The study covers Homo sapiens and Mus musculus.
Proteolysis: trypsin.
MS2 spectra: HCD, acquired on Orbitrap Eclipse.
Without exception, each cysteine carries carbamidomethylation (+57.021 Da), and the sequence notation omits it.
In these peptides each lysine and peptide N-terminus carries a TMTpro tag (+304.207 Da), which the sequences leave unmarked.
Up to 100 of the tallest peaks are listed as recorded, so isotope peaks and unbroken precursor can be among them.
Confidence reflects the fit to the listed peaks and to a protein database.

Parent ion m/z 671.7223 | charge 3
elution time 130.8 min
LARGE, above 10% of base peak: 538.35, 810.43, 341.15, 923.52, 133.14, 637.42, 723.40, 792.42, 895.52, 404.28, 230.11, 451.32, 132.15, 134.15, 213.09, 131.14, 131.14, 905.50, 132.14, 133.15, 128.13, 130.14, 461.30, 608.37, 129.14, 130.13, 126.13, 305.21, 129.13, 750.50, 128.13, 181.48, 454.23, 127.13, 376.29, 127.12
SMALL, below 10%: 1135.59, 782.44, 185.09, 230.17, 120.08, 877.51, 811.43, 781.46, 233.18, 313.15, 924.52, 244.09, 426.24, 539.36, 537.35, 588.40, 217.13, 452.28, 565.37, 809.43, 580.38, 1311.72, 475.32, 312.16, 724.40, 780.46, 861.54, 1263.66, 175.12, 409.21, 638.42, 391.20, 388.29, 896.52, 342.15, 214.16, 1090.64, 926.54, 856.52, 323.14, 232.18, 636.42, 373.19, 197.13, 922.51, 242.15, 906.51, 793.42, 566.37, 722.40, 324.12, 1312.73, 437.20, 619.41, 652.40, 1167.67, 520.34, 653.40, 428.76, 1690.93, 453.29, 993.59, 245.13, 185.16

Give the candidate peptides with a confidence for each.
VGFDSLPDQLVSK (prob. 0.99)

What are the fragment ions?
120.08 immonium F, 126.13 tag reporter, 127.12 tag reporter, 127.13 tag reporter, 128.13 tag reporter, 128.13 tag reporter, 129.13 tag reporter, 129.14 tag reporter, 130.13 tag reporter, 130.14 tag reporter, 131.14 tag reporter, 131.14 tag reporter, 132.14 tag reporter, 132.15 tag reporter, 133.14 tag reporter, 133.15 tag reporter, 134.15 tag reporter, 185.09 int. PD-28, 213.09 int. PD, 214.16 int. QL-28, 242.15 int. QL, 244.09 int. DQ, 305.21 intact tag, 341.15 int. PDQ, 342.15 int. PDQ iso1, 376.29 a1, 404.28 b1, 451.32 y1, 454.23 int. LPDQ, 461.30 b2, 520.34 y2-18, 538.35 y2, 539.36 y2 iso1, 580.38 a3, 608.37 b3, 619.41 y3-18, 637.42 y3, 638.42 y3 iso1, 723.40 b4, 724.40 b4 iso1, 750.50 y4, 782.44 a5, 792.42 b5-18, 793.42 b5-18 iso1, 810.43 b5, 811.43 b5 iso1, 861.54 y5-17, 895.52 a6, 896.52 a6 iso1, 905.50 b6-18, 906.51 b6-18 iso1, 923.52 b6, 924.52 b6 iso1, 993.59 y6, 1090.64 y7, 1135.59 b8, 1263.66 b9

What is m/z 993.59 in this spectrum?
m/z 993.59 is due to y6, that is, the last 6 residues (DQLVSK), charge 1+.

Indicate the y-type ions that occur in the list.
y1, y2, y3, y4, y6 and y7.